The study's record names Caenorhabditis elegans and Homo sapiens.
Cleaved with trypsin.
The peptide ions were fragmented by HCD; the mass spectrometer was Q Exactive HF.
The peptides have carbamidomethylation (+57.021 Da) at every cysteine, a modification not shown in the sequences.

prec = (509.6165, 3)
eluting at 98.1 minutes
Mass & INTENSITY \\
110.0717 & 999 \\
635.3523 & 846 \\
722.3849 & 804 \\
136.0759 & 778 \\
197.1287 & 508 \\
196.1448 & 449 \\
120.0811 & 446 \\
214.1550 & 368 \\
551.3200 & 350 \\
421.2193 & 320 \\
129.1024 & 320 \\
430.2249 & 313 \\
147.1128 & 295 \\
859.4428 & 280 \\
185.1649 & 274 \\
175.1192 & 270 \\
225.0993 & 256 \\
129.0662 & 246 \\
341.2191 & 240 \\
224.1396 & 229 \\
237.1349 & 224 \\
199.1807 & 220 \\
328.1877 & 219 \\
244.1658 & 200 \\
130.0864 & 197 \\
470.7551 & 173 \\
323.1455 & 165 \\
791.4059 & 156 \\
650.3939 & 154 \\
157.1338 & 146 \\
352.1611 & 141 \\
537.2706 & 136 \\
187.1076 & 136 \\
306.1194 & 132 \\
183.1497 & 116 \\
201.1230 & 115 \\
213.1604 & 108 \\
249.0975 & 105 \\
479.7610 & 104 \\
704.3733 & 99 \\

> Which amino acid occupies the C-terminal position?
R = arginine.

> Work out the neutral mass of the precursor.
1525.828 Da, the result of (m/z minus 1.00728) times 3.

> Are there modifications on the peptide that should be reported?
None.

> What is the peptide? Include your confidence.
{"QILVDVHSPSIYR": 0.99}

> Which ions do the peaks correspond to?
110.0717 -> immonium H, 136.0759 -> immonium Y, 175.1192 -> y1, 185.1649 -> int LV-CO, 201.1230 -> int SI, 213.1604 -> int LV, 214.1550 -> a2, 224.1396 -> b2-H2O, 225.0993 -> int HS, 237.1349 -> int VH, 328.1877 -> int LVD, 352.1611 -> int DVH, 421.2193 -> y7-H2O 2+, 430.2249 -> y7 2+, 470.7551 -> y8-H2O 2+, 479.7610 -> y8 2+, 537.2706 -> y9 2+, 551.3200 -> b5-H2O, 635.3523 -> y5, 650.3939 -> b6-H2O, 704.3733 -> y6-H2O, 722.3849 -> y6, 859.4428 -> y7

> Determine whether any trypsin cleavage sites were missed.
Missed sites: 0.